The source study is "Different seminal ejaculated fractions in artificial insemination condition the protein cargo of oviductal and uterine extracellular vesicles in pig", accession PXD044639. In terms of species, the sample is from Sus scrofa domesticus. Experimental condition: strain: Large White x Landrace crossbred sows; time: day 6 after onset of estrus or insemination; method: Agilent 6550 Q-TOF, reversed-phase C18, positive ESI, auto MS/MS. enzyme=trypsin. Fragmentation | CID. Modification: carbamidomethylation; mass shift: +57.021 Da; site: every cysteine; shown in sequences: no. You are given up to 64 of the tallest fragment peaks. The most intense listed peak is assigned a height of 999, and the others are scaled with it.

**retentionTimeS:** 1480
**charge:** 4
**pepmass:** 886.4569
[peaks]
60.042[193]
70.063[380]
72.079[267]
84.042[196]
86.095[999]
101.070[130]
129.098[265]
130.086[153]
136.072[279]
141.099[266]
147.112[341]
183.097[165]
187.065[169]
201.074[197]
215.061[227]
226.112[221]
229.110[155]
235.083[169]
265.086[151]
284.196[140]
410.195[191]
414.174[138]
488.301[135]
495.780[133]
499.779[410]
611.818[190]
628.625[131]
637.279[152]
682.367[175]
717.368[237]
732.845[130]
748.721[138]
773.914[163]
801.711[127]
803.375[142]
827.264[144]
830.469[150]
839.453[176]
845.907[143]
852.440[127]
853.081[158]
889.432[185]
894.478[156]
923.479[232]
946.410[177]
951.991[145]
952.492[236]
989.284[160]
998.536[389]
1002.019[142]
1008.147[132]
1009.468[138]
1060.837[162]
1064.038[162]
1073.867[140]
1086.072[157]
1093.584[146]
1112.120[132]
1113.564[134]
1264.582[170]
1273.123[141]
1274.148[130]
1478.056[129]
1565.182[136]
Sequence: NHLEDSLSLGRPLLIEDVGEELDPALDNVLEK, probable, 90%
Modified residues: none
Elemental formula: C154H252N40O55
Precursor mass error: -4.7 ppm
Cleavages seen: 11 of 31
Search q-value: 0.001
Observed mass: 3541.798 Da
Residues the ladder does not order: N1-L3, E4-L9, G10-R11, P12-E16, V18-L22, P24-A25, D27-N28, V29-E31
Peaks accounted for: 70.063 (immonium P) | 72.079 (immonium V) | 84.042 (immonium E-H2O) | 86.095 (immonium L/I) | 130.086 (y1-NH3) | 147.112 (y1) | 183.097 (b3 2+) | 235.083 (b2-NH3) | 488.301 (y4) | 499.779 (y9 2+) | 611.818 (b11 2+) | 717.368 (y6) | 830.469 (y7) | 894.478 (b16 2+) | 951.991 (b17 2+) | 952.492 (b17 2+ isotope) | 998.536 (y9) | 1009.468 (b9) | 1113.564 (y10) | 1273.123 (b23 2+)